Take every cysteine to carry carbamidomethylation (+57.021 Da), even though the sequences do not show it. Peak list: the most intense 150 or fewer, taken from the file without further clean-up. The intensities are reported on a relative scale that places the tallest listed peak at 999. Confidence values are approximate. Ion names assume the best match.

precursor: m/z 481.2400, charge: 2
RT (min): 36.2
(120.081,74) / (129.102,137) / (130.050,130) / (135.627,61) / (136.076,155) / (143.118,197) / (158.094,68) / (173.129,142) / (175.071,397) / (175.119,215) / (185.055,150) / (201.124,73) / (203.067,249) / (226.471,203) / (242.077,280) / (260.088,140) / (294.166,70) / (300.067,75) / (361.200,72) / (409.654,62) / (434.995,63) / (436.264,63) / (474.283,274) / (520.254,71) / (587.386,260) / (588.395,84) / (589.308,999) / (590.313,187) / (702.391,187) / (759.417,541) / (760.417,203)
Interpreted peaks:
158.094	y1-NH3
175.071	a2
175.119	y1
185.055	b2-H2O
203.067	b2
242.077	b3-H2O
260.088	b3
361.200	y2
474.283	y3
589.308	y4
590.313	y4 isotope
702.391	y5
759.417	y6
760.417	y6 isotope
Putative IDs:
1. DSGIDLWR (0.98)
Formula: C42H64N12O14
Error: -1.1 ppm
Cleavages seen: 6 of 7
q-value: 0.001
Neutral mass: 960.465 Da

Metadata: The sample: organism: Mycobacterium smegmatis; material: cell lysate immunoprecipitate; treatment: anti-FLAG pull-down; time: 12 h growth. The digest was prepared with trypsin. For these measurements the instrument was orbitrap and fragmentation was done by HCD.